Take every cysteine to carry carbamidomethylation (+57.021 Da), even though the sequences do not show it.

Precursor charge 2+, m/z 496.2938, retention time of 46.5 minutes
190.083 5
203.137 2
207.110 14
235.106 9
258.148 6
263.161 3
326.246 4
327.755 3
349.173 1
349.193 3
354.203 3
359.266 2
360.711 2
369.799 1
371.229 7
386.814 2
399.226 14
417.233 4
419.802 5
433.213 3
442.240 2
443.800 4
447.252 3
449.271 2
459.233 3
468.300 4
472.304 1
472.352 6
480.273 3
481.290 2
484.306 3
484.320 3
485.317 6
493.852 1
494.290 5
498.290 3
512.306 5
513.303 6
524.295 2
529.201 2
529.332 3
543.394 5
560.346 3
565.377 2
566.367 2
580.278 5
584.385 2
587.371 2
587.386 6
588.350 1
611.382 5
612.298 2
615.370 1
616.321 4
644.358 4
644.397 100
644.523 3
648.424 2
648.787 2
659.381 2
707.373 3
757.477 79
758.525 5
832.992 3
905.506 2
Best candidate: SFLGDILVK 99%
PTMs: none; Elemental formula: C47H78N10O13; Monoisotopic mass: 990.5750 Da; Precursor error: -1.9 ppm; Share of listed intensity explained: 56%; Backbone bonds with an ion: 5 of 8; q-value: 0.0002; Protein: Leucine-responsive regulatory family protein PutR (putR, A0A0H3C6G2); Order taken from the database: S1-F2, L7-K9
Fragment annotation: 359.266 -> y3 | 472.352 -> y4 | 587.371 -> y5 | 644.397 -> y6 | 757.477 -> y7 | 235.106 -> b2 | 207.110 -> a2 | 399.226 -> int LGDI

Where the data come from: Source organism: Caulobacter vibrioides NA1000. The sample: strain: NA1000; medium: PYE. The protease used was trypsin. Acquisition instrument: timsTOF Pro.